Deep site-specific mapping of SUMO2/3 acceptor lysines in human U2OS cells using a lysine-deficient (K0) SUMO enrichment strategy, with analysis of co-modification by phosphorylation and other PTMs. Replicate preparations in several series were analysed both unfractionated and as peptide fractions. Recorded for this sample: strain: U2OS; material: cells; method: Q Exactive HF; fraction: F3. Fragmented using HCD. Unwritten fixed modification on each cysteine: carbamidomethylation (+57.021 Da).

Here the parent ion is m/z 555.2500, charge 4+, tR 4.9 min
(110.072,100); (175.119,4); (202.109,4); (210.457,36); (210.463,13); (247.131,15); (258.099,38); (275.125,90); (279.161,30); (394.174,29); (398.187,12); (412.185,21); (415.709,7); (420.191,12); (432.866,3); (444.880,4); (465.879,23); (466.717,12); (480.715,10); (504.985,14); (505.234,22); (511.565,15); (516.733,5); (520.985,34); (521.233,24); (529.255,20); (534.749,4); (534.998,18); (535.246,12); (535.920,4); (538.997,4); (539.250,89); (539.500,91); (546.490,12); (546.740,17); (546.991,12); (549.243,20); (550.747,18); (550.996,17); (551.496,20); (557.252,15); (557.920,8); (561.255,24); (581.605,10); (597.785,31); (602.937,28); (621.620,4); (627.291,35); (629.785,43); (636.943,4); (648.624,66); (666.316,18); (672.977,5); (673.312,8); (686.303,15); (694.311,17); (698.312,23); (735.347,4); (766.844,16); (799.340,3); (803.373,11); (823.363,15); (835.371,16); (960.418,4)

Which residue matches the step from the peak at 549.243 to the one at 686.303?
A difference of 137.060 is observed; it matches histidine (H), residue mass 137.059.

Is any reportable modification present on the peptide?
None.

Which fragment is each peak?
561.255 y9++, 629.785 y10++, 420.191 y10+++, 698.312 y11++, 465.879 y11+++, 766.844 y12++, 511.565 y12+++, 835.371 y13++, 557.252 y13+++, 602.937 y14+++, 648.624 y15+++, 694.311 y16+++, 520.985 y16++++, 275.125 b2+, 412.185 b3+, 549.243 b4+, 686.303 b5+, 823.363 b6+, 960.418 b7+, 480.715 b7++, 394.174 b3-H2O+, 247.131 a2+, 550.747 prec-H2O++++, 550.996 prec-NH3++++, 110.072 imm(H), 521.233 y16++++ 13C

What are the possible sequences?
HHHHHHHHHHRHSSSHH
ID confidence: near certain, 98%